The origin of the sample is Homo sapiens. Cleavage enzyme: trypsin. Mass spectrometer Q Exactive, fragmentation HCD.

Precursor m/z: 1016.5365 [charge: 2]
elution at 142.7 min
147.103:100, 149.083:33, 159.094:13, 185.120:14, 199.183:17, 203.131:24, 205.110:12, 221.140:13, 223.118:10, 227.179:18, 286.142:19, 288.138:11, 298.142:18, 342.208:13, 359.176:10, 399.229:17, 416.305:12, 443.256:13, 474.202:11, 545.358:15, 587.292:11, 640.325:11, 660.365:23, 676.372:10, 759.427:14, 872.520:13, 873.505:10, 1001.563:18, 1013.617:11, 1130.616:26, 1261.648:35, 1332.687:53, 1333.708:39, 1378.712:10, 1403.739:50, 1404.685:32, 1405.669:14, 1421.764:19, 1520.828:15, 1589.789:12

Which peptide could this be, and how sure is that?
ILDTWAAMEELVDEGLVK
Estimated probability: 0.99

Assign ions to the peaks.
m/z 1332.69: y12
m/z 1403.74: y13
m/z 1261.65: y11
m/z 1130.62: y10
m/z 660.37: y6
m/z 1001.56: y9
m/z 227.18: b2
m/z 199.18: a2
m/z 399.23: internal EGLV
m/z 759.43: y7
m/z 443.26: b4
m/z 159.09: immonium W
m/z 872.52: y8
m/z 342.21: b3
m/z 474.20: internal DTWA
m/z 359.18: internal TWA